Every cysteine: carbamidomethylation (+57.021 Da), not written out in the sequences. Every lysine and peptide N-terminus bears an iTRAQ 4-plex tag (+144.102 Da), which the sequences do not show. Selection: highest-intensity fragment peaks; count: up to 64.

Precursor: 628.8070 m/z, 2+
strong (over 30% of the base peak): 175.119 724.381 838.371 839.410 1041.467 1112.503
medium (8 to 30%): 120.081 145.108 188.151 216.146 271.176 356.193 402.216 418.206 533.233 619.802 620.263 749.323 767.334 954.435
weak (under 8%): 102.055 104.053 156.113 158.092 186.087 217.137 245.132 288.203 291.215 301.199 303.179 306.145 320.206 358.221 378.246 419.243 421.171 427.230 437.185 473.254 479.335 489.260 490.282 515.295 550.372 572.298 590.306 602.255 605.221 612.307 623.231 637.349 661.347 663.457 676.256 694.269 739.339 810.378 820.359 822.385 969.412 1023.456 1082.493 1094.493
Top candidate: ASDDSFAMIR
Confidence in the match: very strong
Modifications: only the fixed ones | Calculated monoisotopic mass: 1255.5989 Da | Precursor error: +0.5 ppm | Backbone bonds with an ion: 9 of 9 | Observed mass: 1255.599 Da | Termini: one end was not made by the enzyme | Order taken from the database: none
Ions assigned: y6 724.38, y9 1041.47, y1 175.12, y7 839.41, b7 838.37, b4 533.23, b3 418.21, intact tag 145.11, b6 767.33, b5 620.26, a1 188.15, y2-NH3 271.18, b1 216.15, y8 954.44, b6-H2O 749.32, Imm-F 120.08, precursor-H2O 2+ 619.80, y3-NH3 402.22, y4 490.28, y5 637.35, b5-H2O 602.26, internal-SFA 306.15, b8 969.41, a6 739.34, y1-NH3 158.09, y2 288.20, y3 419.24, internal-MI-CO 217.14, Imm-M 104.05, b2 303.18, internal-DSFA 421.17, internal-MI 245.13, y4-NH3 473.25, b9 1082.49, b7-H2O 820.36, y9-H2O 1023.46, internal-SFAM 437.19, y7-NH3 822.39, a7 810.38

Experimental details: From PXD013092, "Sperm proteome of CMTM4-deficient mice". The sample is from Mus musculus. Conditions of this sample: material: sperm; itraq mix: Cmtm4 knockout and wild type. Proteins were proteolysed with trypsin. Acquisition instrument: Q Exactive.